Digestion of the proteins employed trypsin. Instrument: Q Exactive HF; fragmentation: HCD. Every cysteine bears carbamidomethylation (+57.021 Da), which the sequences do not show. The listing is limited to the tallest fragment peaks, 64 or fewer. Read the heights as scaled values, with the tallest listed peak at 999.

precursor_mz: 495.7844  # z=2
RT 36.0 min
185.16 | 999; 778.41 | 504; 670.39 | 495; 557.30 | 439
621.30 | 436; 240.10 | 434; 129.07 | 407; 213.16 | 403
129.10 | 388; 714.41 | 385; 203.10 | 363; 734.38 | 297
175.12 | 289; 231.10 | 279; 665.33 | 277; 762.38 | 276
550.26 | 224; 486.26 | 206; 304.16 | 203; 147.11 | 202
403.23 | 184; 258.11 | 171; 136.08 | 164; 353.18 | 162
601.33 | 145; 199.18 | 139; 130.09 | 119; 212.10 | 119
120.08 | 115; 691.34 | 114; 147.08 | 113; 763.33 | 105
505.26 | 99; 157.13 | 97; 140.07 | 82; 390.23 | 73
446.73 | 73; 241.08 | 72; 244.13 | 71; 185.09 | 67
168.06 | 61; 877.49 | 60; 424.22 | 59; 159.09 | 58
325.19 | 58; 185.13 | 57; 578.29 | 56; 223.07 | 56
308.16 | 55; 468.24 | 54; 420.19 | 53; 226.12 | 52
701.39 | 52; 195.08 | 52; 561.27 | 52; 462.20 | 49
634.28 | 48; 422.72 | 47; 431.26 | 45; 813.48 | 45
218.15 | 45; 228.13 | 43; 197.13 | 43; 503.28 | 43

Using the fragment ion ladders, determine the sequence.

The precursor's neutral mass is 989.554 Da, given m/z 495.7844 and charge 2+.

Take water plus a proton (19.018) as the start and read the y series from the C-terminus:
y1 147.11: +128.09 = K
y2 218.15: +71.04 = A
y4 431.26: +213.11 = perhaps G + R, or N + V (order unknown)
y5 578.29: +147.03 = M(+15.99)
y6 665.33: +87.04 = S
y7 778.41: +113.08 = L/I
y8 877.49: +99.08 = V
Spacing between the final y ion and MH+: 113.07 = L/I

Together the steps give LVLSM[Oxidation][213.11 Da]AK, with each open stretch written as its mass. Read L as L or I.

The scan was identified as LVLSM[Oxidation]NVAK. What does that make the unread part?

NV accounts for the 213.11 gap (calc. 213.111).
The whole peptide comes to 989.558 Da, against 989.554 measured.

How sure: secure, 99%
Marked peaks: 185.16 is a2, 778.41 is y7, 213.16 is b2, 129.10 is y1-H2O, 714.41 is y7-CH4SO, 665.33 is y6, 147.11 is y1, 601.33 is y6-CH4SO, 130.09 is y1-NH3, 877.49 is y8, 578.29 is y5, 561.27 is y5-NH3, 462.20 is int LSM[Oxidation]N, 431.26 is y4, 813.48 is y8-CH4SO, 218.15 is y2